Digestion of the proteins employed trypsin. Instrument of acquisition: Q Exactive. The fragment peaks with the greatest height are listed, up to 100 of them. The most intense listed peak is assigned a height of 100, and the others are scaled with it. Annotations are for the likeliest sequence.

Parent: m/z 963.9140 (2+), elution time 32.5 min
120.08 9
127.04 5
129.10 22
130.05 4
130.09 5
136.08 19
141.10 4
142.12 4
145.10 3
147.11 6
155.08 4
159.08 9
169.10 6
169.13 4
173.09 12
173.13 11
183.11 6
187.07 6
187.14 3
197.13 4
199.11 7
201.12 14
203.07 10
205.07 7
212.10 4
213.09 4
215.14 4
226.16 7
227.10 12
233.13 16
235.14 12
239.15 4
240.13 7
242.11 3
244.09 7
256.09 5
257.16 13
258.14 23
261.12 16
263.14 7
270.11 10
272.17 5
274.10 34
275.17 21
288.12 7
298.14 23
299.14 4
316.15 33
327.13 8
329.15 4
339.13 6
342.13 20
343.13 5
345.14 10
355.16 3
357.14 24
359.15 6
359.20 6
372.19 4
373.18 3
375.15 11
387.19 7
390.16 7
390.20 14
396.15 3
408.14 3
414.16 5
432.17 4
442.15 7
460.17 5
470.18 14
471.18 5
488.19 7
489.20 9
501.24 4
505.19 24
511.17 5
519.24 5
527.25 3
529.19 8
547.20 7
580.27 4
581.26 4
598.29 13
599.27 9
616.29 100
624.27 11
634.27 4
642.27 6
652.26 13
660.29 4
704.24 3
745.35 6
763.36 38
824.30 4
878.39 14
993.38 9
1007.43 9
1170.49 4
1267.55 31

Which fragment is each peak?
imm(F) = 120.08 | y1-H2O = 129.10 | y1-NH3 = 130.09 | imm(Y) = 136.08 | int AT-CO = 145.10 | y1 = 147.11 | int AT-H2O = 155.08 | int TG = 159.08 | int AT = 173.09 | a2 = 173.13 | b2-H2O = 183.11 | int DA = 187.07 | int PE-CO = 199.11 | b2 = 201.12 | int SD = 203.07 | int DP = 213.09 | int PE = 227.10 | int PY-CO = 233.13 | int DQ = 244.09 | int SDA-H2O = 256.09 | y2-H2O = 257.16 | y2-NH3 = 258.14 | int PY = 261.12 | int GDP = 270.11 | int SDA = 274.10 | y2 = 275.17 | int DAT = 288.12 | b3-H2O = 298.14 | b3 = 316.15 | int PED = 342.13 | int DATG = 345.14 | y3-H2O = 372.19 | y3-NH3 = 373.18 | int SDAT = 375.15 | b4 = 387.19 | y3 = 390.20 | int EDFP = 489.20 | int DPYE = 505.19 | y4 = 519.24 | b6-H2O = 527.25 | y5-H2O = 598.29 | y5 = 616.29 | b7-H2O = 642.27 | int PYEDF = 652.26 | b7 = 660.29 | y6-H2O = 745.35 | y6 = 763.36 | y7 = 878.39 | y8 = 1007.43 | y9 = 1170.49 | y10 = 1267.55

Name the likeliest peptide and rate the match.
ISDATGDPYEDFPEDQK
Assignment confidence: 99%

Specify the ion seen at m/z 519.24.
The peak at m/z 519.24 is the ion y4, which here means the last 4 residues (EDQK), charge 1+.